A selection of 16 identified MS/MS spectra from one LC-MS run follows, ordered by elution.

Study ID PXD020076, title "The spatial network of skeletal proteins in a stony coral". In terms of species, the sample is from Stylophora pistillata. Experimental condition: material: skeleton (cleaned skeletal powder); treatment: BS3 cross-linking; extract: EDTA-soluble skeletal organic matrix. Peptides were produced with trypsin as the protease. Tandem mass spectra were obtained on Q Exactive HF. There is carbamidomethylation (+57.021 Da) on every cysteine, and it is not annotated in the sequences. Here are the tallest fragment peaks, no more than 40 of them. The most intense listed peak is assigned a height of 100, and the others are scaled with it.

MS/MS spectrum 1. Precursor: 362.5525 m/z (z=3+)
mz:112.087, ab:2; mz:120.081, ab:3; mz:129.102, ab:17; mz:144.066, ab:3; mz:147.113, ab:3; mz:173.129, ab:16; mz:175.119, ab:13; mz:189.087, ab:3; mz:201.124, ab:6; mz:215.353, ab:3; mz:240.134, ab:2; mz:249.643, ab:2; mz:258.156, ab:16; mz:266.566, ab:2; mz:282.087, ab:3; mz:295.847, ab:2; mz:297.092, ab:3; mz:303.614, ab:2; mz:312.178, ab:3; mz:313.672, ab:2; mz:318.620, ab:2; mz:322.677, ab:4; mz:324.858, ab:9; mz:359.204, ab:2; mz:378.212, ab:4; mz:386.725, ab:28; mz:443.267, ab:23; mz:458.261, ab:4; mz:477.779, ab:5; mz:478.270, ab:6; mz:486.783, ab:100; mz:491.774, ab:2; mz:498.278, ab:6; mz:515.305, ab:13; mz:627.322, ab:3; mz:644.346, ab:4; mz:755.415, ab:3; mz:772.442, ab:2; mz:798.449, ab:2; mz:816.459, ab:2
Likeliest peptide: ISIKEPSRR
Probability: 0.99
Runners-up: none
Taxon: Stylophora pistillata | Residues the ladder does not order: P6-R8
Interpreted peaks: 175.119 y(1), 515.305 y(4), 258.156 y(4)++, 644.346 y(5), 322.677 y(5)++, 772.442 y(6), 386.725 y(6)++, 443.267 y(7)++, 295.847 y(7)+++, 486.783 y(8)++, 324.858 y(8)+++, 201.124 b(2), 498.278 y(4)-NH3, 249.643 y(4)-NH3++, 627.322 y(5)-NH3, 313.672 y(5)-H2O++, 477.779 y(8)-H2O++, 478.270 y(8)-NH3++, 173.129 a(2), 458.261 SIKE internal, 112.087 imm. R-NH3

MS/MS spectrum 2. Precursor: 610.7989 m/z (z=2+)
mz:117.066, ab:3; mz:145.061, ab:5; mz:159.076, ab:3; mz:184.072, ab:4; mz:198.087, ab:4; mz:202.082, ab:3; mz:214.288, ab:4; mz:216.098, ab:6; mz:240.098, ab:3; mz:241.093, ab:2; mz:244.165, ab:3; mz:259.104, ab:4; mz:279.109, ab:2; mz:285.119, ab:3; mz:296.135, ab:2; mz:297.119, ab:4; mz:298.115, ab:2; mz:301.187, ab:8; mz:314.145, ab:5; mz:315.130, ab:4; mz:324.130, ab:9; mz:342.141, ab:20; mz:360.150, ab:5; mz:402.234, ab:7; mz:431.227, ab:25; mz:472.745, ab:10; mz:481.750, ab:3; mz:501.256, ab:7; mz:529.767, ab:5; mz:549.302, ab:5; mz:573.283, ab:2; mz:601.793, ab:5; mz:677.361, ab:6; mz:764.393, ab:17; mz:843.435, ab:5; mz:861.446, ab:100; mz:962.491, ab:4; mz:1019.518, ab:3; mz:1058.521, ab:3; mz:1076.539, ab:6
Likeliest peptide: GSGGTPSQFTGPK
Probability: 0.99
Runners-up: none
Taxon: Stylophora pistillata | Residues the ladder does not order: G1-S2, P12-K13
Interpreted peaks: 244.165 y(2), 301.187 y(3), 402.234 y(4), 549.302 y(5), 677.361 y(6), 764.393 y(7), 861.446 y(8), 431.227 y(8)++, 962.491 y(9), 481.750 y(9)++, 1019.518 y(10), 1076.539 y(11), 145.061 b(2), 202.082 b(3), 259.104 b(4), 360.150 b(5), 843.435 y(8)-H2O, 472.745 y(9)-H2O++, 501.256 y(10)-H2O++, 1058.521 y(11)-H2O, 529.767 y(11)-H2O++, 573.283 y(12)-H2O++, 184.072 b(3)-H2O, 241.093 b(4)-H2O, 342.141 b(5)-H2O, 117.066 a(2), 601.793 precursor-H2O++, 159.076 GT internal, 198.087 SQ-H2O internal, 216.098 SQ internal

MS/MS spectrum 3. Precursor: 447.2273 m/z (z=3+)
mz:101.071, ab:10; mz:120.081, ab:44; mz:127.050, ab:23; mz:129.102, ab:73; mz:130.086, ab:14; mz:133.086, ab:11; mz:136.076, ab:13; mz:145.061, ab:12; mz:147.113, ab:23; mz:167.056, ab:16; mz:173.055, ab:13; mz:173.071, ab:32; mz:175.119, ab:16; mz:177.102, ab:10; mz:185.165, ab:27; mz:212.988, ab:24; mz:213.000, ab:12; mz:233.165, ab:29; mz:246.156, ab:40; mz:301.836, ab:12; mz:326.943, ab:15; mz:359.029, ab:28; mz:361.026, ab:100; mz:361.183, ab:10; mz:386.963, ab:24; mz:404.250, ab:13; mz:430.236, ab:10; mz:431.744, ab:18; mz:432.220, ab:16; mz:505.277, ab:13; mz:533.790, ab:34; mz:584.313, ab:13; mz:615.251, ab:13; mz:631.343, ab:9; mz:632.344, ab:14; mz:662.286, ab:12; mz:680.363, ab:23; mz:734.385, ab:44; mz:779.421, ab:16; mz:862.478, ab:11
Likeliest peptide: GDTGFKGCLTGVK
Probability: 0.99
Runners-up: none
Taxon: Stylophora pistillata | Residues the ladder does not order: G1-D2, G7-L9, T10-V12
Interpreted peaks: 147.113 y(1), 404.250 y(4), 734.385 y(7), 862.478 y(8), 431.744 y(8)++, 505.277 y(9)++, 533.790 y(10)++, 584.313 y(11)++, 173.055 b(2), 129.102 y(1)-H2O, 130.086 y(1)-NH3, 145.061 a(2), 120.081 imm. F

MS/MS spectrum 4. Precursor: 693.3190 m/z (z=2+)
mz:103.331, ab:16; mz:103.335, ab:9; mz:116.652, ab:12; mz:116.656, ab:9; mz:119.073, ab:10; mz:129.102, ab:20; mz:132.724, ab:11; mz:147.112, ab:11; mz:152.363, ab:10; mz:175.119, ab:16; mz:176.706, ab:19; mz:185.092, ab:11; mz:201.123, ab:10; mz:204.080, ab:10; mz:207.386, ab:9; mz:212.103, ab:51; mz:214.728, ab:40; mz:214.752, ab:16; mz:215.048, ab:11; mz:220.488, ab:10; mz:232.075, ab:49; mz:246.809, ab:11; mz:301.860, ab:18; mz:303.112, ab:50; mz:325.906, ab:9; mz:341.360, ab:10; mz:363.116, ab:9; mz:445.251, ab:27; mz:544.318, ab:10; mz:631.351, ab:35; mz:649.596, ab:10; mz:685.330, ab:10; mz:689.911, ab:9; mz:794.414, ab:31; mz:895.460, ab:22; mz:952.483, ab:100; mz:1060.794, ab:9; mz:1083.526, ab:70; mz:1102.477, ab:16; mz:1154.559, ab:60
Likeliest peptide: ACAMGTYSVGGGVR
Probability: 0.99
Runners-up: none
Taxon: Stylophora pistillata | Residues the ladder does not order: A1-C2, G10-V13
Interpreted peaks: 175.119 y(1), 445.251 y(5), 544.318 y(6), 631.351 y(7), 794.414 y(8), 895.460 y(9), 952.483 y(10), 1083.526 y(11), 1154.559 y(12), 232.075 b(2), 303.112 b(3), 204.080 a(2), 363.116 CAM internal

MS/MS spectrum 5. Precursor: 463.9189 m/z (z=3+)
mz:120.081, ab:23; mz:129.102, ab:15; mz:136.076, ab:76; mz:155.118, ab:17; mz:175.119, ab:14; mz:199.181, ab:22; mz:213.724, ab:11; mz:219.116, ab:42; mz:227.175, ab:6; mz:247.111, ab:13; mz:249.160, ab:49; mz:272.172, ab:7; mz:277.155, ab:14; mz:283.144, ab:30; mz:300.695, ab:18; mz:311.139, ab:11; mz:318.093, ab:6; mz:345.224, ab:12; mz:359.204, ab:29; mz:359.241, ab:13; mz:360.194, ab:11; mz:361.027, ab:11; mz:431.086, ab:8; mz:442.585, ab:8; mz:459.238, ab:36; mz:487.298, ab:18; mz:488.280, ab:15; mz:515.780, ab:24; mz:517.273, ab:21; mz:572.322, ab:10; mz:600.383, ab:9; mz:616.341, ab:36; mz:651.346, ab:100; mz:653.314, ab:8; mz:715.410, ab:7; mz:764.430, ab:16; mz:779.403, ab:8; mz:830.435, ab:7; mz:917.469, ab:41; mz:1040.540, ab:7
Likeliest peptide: M[Oxidation]VLISDDLKSPR
Probability: 0.99
Runners-up: none
Taxon: Stylophora pistillata | Residues the ladder does not order: M1-V2
Interpreted peaks: 175.119 y(1), 272.172 y(2), 359.204 y(3), 487.298 y(4), 600.383 y(5), 300.695 y(5)++, 715.410 y(6), 830.435 y(7), 917.469 y(8), 459.238 y(8)++, 515.780 y(9)++, 572.322 y(10)++, 247.111 b(2), 360.194 b(3), 219.116 a(2), 442.585 precursor-CH4SO+++, 318.093 SDD internal
Further peaks fit a co-eluting peptide: YLYEIAR [z=2] - 277.155 b(2), 359.241 y(3), 488.280 y(4), 651.346 y(5), 764.430 y(6)

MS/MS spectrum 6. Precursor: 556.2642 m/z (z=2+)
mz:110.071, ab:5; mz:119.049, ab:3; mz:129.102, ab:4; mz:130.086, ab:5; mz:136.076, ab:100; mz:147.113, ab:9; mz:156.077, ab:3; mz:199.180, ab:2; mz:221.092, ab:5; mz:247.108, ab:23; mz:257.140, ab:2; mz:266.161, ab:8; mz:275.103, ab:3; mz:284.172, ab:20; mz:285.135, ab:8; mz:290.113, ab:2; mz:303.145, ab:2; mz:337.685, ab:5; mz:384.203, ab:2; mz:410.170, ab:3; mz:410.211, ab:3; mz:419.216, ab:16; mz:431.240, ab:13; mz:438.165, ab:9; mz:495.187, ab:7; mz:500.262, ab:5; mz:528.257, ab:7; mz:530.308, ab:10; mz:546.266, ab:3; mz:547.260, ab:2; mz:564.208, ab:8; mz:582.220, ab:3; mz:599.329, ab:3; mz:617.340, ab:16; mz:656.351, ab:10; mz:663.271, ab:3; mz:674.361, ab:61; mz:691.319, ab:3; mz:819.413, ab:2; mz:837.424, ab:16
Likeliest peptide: [Gln->pyro-Glu]-QYYGSVFHK
Probability: 0.99
Runners-up: none
Residues the ladder does not order: Q1-Y2
Interpreted peaks: 147.113 y(1), 284.172 y(2), 431.240 y(3), 530.308 y(4), 617.340 y(5), 674.361 y(6), 337.685 y(6)++, 837.424 y(7), 419.216 y(7)++, 275.103 b(2), 438.165 b(3), 495.187 b(4), 582.220 b(5), 129.102 y(1)-H2O, 130.086 y(1)-NH3, 266.161 y(2)-H2O, 599.329 y(5)-H2O, 656.351 y(6)-H2O, 819.413 y(7)-H2O, 410.211 y(7)-H2O++, 564.208 b(5)-H2O, 663.271 b(6)-H2O, 247.108 a(2), 410.170 a(3), 547.260 precursor-H2O++, 221.092 YG internal, 257.140 FH-CO internal, 285.135 FH internal, 384.203 VFH internal, 110.071 imm. H, 136.076 imm. Y

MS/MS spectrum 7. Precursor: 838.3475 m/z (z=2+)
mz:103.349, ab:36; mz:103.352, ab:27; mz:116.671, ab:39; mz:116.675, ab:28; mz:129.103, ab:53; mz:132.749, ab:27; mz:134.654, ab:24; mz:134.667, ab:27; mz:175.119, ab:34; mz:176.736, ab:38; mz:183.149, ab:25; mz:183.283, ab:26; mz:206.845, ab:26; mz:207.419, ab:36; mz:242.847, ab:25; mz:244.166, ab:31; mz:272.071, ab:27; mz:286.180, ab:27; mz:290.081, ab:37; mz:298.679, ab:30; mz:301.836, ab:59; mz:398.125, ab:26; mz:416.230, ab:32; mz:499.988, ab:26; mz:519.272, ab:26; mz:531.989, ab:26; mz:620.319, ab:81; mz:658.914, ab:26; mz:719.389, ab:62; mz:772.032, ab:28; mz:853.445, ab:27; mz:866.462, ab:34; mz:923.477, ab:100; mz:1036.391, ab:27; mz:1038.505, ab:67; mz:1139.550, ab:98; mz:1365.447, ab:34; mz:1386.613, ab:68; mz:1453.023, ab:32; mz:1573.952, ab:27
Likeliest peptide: ECSCTDGFVTCAIR
Probability: 0.99
Runners-up: none
Taxon: Stylophora pistillata | Residues the ladder does not order: E1-C2, S3-C4, C11-I13
Interpreted peaks: 175.119 y(1), 519.272 y(4), 620.319 y(5), 719.389 y(6), 866.462 y(7), 923.477 y(8), 1038.505 y(9), 1139.550 y(10), 1386.613 y(12), 290.081 b(2), 272.071 b(2)-H2O

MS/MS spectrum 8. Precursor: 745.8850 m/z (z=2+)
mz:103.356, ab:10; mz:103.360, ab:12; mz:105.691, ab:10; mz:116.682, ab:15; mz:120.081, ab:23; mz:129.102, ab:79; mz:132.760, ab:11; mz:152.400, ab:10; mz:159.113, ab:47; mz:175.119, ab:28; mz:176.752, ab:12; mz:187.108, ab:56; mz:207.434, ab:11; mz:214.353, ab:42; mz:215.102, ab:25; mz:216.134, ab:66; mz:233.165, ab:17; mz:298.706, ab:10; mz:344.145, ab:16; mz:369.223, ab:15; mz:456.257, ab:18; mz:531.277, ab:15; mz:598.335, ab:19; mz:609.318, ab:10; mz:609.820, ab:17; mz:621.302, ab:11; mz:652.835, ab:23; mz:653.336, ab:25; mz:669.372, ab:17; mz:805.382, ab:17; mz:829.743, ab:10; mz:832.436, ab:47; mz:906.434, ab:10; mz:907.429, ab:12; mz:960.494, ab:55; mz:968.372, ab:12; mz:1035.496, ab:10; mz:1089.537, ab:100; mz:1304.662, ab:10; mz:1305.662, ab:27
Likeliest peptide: SVSKEQYAFLYR
Probability: 0.99
Runners-up: none
Taxon: Stylophora pistillata | Residues the ladder does not order: S1-V2, F9-Y11
Interpreted peaks: 175.119 y(1), 598.335 y(4), 669.372 y(5), 832.436 y(6), 960.494 y(7), 1089.537 y(8), 609.318 y(9)++, 1304.662 y(10), 652.835 y(10)++, 187.108 b(2), 531.277 b(5), 159.113 a(2), 216.134 SK internal, 120.081 imm. F, 653.336 y(10)++ 13C

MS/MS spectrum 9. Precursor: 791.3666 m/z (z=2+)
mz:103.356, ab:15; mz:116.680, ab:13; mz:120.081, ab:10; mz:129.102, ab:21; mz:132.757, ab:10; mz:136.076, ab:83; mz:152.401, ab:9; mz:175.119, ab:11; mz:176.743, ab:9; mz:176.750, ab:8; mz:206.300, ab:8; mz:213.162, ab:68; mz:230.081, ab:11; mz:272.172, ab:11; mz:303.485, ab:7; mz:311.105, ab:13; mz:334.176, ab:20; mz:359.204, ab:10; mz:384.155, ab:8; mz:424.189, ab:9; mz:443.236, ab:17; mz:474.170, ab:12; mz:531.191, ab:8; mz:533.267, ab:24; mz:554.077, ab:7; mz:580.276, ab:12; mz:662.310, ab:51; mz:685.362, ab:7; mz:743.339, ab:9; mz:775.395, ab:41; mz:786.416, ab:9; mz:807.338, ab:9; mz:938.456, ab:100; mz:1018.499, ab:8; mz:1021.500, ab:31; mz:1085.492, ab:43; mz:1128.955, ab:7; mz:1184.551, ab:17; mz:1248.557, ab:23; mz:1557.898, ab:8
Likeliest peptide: LGYYM[Oxidation]YIESSSPR
Probability: 0.99
Runners-up: none
Taxon: Stylophora pistillata | Residues the ladder does not order: L1-Y3
Interpreted peaks: 175.119 y(1), 272.172 y(2), 359.204 y(3), 533.267 y(5), 662.310 y(6), 775.395 y(7), 938.456 y(8), 1085.492 y(9), 1248.557 y(10), 334.176 b(3), 807.338 b(6), 1021.500 y(9)-CH4SO, 1184.551 y(10)-CH4SO, 580.276 b(5)-CH4SO, 743.339 b(6)-CH4SO, 311.105 YM[Oxidation] internal, 384.155 GYY internal, 424.189 M[Oxidation]YI internal, 474.170 YYM[Oxidation] internal, 531.191 GYYM[Oxidation] internal, 136.076 imm. Y

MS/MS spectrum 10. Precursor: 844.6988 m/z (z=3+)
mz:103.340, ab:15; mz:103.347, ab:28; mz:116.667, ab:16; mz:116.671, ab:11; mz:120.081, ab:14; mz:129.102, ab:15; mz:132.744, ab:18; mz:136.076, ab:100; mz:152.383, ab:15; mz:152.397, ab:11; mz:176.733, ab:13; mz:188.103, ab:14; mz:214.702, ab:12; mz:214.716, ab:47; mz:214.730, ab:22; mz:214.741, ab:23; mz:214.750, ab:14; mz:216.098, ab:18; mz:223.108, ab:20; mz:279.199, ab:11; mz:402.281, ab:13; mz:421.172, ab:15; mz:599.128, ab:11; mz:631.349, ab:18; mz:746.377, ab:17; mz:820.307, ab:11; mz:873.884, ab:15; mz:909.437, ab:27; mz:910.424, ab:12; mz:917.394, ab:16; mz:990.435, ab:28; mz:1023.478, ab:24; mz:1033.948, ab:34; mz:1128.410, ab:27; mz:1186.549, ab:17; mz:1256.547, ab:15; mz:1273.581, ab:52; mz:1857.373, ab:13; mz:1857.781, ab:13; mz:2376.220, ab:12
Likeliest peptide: QSSYSFSDDELSYNYDNDRVK
Probability: 0.99
Runners-up: none
Taxon: Stylophora pistillata | Residues the ladder does not order: Q1-S2, S3-Y4, F6-L11, N17-D18, R19-K21
Interpreted peaks: 402.281 y(3), 631.349 y(5), 746.377 y(6), 909.437 y(7), 1023.478 y(8), 1186.549 y(9), 1273.581 y(10), 990.435 y(16)++, 1033.948 y(17)++, 216.098 b(2), 129.102 y(1)-H2O, 1256.547 y(10)-NH3, 1128.410 b(10)-H2O, 188.103 a(2), 120.081 imm. F, 136.076 imm. Y

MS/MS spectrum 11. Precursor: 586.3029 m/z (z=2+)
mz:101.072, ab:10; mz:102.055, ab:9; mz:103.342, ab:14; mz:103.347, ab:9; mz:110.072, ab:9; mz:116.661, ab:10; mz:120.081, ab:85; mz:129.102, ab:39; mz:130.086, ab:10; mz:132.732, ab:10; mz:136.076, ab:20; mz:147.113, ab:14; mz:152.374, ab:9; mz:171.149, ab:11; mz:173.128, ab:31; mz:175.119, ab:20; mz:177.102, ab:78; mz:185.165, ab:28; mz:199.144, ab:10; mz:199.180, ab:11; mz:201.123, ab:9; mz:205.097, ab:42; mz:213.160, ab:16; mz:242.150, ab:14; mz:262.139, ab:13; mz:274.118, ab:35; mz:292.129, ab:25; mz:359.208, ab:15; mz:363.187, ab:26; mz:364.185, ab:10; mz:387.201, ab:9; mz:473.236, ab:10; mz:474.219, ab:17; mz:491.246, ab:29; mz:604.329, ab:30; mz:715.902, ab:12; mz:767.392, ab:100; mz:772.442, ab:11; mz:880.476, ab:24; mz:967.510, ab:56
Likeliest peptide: GFSIYIQTDK
Probability: 0.99
Runners-up: none
Taxon: Stylophora pistillata | Residues the ladder does not order: G1-F2
Interpreted peaks: 147.113 y(1), 262.139 y(2), 363.187 y(3), 491.246 y(4), 604.329 y(5), 767.392 y(6), 880.476 y(7), 967.510 y(8), 205.097 b(2), 292.129 b(3), 129.102 y(1)-H2O, 130.086 y(1)-NH3, 473.236 y(4)-H2O, 474.219 y(4)-NH3, 274.118 b(3)-H2O, 387.201 b(4)-H2O, 177.102 a(2), 173.128 SI-CO internal, 201.123 SI internal, 242.150 IQ internal, 364.185 SIY internal, 101.072 imm. Q, 120.081 imm. F, 136.076 imm. Y

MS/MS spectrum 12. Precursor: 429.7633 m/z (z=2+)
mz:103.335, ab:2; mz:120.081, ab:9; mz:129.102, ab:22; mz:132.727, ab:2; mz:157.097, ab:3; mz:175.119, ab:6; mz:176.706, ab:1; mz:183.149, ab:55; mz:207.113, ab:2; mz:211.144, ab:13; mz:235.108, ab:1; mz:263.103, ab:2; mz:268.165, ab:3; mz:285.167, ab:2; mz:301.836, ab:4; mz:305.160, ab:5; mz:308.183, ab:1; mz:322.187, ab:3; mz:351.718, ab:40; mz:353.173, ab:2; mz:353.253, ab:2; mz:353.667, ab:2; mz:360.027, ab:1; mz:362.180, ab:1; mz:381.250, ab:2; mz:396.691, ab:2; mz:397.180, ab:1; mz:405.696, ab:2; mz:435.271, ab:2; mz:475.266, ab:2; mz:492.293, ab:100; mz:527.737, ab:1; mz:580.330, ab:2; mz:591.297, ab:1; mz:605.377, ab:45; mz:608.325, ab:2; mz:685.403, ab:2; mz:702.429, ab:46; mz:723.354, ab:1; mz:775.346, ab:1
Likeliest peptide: GVPIGIFR
Probability: 0.99
Runners-up: none
Taxon: Stylophora pistillata | Residues the ladder does not order: G1-V2
Interpreted peaks: 175.119 y(1), 322.187 y(2), 435.271 y(3), 492.293 y(4), 605.377 y(5), 702.429 y(6), 351.718 y(6)++, 157.097 b(2), 305.160 y(2)-NH3, 475.266 y(4)-NH3, 685.403 y(6)-NH3, 129.102 a(2), 183.149 PI-CO internal, 211.144 PI internal, 268.165 PIG internal, 381.250 PIGI internal, 120.081 imm. F

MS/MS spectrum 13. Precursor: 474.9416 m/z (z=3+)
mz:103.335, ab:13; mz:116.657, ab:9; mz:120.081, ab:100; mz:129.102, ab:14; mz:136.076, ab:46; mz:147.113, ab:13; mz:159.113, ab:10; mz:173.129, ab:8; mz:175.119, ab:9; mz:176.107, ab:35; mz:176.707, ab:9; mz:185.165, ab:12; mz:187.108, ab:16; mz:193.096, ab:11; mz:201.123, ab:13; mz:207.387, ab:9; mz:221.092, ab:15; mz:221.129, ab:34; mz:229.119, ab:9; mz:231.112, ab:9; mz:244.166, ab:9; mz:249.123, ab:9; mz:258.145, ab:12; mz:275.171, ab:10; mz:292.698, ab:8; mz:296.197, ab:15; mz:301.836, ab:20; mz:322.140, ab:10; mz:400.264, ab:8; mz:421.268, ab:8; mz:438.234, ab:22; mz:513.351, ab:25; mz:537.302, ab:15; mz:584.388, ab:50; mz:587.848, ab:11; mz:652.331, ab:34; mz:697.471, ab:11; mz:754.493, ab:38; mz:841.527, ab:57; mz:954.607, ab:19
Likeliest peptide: FTGYLSGLAIRPK
Probability: 0.99
Runners-up: none
Taxon: Stylophora pistillata | Residues the ladder does not order: F1-T2, G3-Y4
Interpreted peaks: 147.113 y(1), 244.166 y(2), 400.264 y(3), 513.351 y(4), 584.388 y(5), 292.698 y(5)++, 697.471 y(6), 754.493 y(7), 841.527 y(8), 421.268 y(8)++, 954.607 y(9), 587.848 y(11)++, 249.123 b(2), 129.102 y(1)-H2O, 231.112 b(2)-H2O, 221.129 a(2), 173.129 LS-CO internal, 193.096 GY-CO internal, 201.123 LS internal, 221.092 GY internal, 258.145 LSG internal, 322.140 TGY internal, 120.081 imm. F, 136.076 imm. Y

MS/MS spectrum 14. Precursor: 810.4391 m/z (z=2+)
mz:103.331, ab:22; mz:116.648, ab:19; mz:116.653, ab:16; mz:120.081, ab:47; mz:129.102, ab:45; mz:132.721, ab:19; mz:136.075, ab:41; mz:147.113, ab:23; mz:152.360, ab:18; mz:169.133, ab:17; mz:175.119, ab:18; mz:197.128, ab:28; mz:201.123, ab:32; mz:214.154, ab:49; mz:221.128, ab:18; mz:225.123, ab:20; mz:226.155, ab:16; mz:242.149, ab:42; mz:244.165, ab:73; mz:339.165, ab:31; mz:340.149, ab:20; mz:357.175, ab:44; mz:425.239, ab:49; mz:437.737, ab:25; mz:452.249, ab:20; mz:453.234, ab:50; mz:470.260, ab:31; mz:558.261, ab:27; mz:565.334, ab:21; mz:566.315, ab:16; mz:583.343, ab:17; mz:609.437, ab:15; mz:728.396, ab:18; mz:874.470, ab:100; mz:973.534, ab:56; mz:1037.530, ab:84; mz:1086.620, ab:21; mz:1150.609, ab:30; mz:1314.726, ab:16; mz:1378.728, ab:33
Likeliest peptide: QLDILYPM[Oxidation]VVDVAK
Probability: 0.90
Runners-up: none
Taxon: Stylophora pistillata | Residues the ladder does not order: Q1-L2, P7-A13
Interpreted peaks: 147.113 y(1), 874.470 y(8), 437.737 y(8)++, 1037.530 y(9), 1150.609 y(10), 1378.728 y(12), 242.149 b(2), 357.175 b(3), 470.260 b(4), 583.343 b(5), 129.102 y(1)-H2O, 201.123 y(2)-NH3, 973.534 y(9)-CH4SO, 1086.620 y(10)-CH4SO, 1314.726 y(12)-CH4SO, 225.123 b(2)-NH3, 339.165 b(3)-H2O, 340.149 b(3)-NH3, 452.249 b(4)-H2O, 453.234 b(4)-NH3, 565.334 b(5)-H2O, 566.315 b(5)-NH3, 728.396 b(6)-H2O, 214.154 a(2), 558.261 PM[Oxidation]VVD internal, 136.075 imm. Y

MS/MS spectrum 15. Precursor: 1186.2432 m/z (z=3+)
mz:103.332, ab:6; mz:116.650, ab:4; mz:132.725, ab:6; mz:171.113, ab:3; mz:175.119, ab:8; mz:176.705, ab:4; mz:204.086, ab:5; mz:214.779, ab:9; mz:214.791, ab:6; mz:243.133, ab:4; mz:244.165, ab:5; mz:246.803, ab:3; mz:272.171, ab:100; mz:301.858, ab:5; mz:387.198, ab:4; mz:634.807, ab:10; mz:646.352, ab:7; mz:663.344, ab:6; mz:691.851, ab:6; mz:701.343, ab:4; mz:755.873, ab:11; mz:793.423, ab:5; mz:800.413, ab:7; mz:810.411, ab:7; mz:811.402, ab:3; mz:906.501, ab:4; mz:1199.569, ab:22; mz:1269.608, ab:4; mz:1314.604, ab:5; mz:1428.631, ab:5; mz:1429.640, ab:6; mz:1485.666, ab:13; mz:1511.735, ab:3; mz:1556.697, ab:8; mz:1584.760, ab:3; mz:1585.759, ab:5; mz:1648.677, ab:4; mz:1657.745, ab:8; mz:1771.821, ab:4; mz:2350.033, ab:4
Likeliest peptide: VAAIDKDVGPNAELEYTITAGNDPYEFYIDPR
Probability: 0.90
Runners-up: none
Taxon: Stylophora pistillata | Residues the ladder does not order: V1-A2, A3-I18, P24-E26, Y28-I29
Interpreted peaks: 175.119 y(1), 272.171 y(2), 387.198 y(3), 663.344 y(5), 810.411 y(6), 1199.569 y(9), 1314.604 y(10), 1428.631 y(11), 1485.666 y(12), 1556.697 y(13), 1657.745 y(14), 171.113 b(2), 1585.759 b(29)++, 243.133 EL internal, 1429.640 y(11) 13C

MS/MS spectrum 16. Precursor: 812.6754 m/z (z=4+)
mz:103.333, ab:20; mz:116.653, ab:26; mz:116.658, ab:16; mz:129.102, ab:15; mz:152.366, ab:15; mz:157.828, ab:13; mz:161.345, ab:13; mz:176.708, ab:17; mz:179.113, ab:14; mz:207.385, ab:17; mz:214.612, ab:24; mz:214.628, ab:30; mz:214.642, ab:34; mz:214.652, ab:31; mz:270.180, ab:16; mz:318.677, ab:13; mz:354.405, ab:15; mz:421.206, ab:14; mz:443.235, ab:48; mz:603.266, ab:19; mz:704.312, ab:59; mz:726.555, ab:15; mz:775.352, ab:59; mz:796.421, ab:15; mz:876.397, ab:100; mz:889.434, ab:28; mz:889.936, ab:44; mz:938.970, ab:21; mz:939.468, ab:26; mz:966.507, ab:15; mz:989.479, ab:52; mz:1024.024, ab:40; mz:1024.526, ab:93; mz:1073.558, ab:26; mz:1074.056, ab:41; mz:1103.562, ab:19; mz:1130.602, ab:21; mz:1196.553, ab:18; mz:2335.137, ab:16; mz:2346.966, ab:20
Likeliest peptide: KYETFQNAVDKPDGLAVLGVLITATCPGNR
Probability: 0.90
Runners-up: none
Taxon: Stylophora pistillata | Residues the ladder does not order: K1-E3, T4-D10, K11-A16, L18-G19, P27-R30
Interpreted peaks: 443.235 y(4), 603.266 y(5), 704.312 y(6), 775.352 y(7), 876.397 y(8), 989.479 y(9), 421.206 b(3), 1196.553 b(10), 889.434 b(16)++, 938.970 b(17)++, 1024.024 b(19)++, 1073.558 b(20)++, 270.180 VLG internal, 889.936 b(16)++ 13C, 939.468 b(17)++ 13C, 1024.526 b(19)++ 13C, 1074.056 b(20)++ 13C